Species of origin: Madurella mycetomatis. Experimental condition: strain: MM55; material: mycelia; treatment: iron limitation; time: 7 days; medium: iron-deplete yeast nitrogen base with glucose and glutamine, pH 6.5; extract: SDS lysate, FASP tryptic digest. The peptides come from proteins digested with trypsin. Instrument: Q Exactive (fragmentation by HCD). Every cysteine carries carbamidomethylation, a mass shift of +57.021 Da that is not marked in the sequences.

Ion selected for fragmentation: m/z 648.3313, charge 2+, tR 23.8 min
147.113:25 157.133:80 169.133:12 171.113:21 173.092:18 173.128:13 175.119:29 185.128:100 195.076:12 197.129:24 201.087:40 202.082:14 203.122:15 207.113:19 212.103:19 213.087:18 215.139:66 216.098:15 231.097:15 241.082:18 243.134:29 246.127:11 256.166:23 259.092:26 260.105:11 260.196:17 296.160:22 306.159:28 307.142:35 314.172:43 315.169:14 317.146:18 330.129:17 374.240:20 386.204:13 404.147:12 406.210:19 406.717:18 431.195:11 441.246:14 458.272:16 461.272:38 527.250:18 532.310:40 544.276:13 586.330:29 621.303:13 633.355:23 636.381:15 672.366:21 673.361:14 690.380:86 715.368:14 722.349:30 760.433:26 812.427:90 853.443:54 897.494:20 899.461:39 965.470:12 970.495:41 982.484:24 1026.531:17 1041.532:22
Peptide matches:
1. LAEEYGTASNIK	0.90
Modifications: none
Precursor mass error: +5.8 ppm
Intensity explained: 39%
Source protein: Eukaryotic peptide chain release factor subunit 1 (MMYC01_202455, A0A175WAE8)
Organism: Madurella mycetomatis
Observed mass: 1294.648 Da
Cleavage: one end was not made by the enzyme
Order taken from the database: L1-A2
Assigned peaks:
147.113 25 y1
157.133 80 a2
169.133 12 none
171.113 21 none
173.092 18 none
173.128 13 none
175.119 29 none
185.128 100 b2
195.076 12 none
197.129 24 none
201.087 40 none
202.082 14 none
203.122 15 none
207.113 19 none
212.103 19 none
213.087 18 none
215.139 66 none
216.098 15 none
231.097 15 none
241.082 18 none
243.134 29 none
246.127 11 none
256.166 23 none
259.092 26 none
260.105 11 none
260.196 17 y2
296.160 22 b3-H2O
306.159 28 none
307.142 35 none
314.172 43 b3
315.169 14 internal-SNI
317.146 18 internal-GTAS
330.129 17 internal-AEE
374.240 20 y3
386.204 13 internal-ASNI
404.147 12 none
406.210 19 none
406.717 18 none
431.195 11 none
441.246 14 none
458.272 16 none
461.272 38 y4
527.250 18 none
532.310 40 y5
544.276 13 none
586.330 29 none
621.303 13 none
633.355 23 y6
636.381 15 none
672.366 21 y7-H2O
673.361 14 none
690.380 86 y7
715.368 14 none
722.349 30 none
760.433 26 none
812.427 90 none
853.443 54 y8
897.494 20 none
899.461 39 none
965.470 12 none
970.495 41 none
982.484 24 y9
1026.531 17 none
1041.532 22 none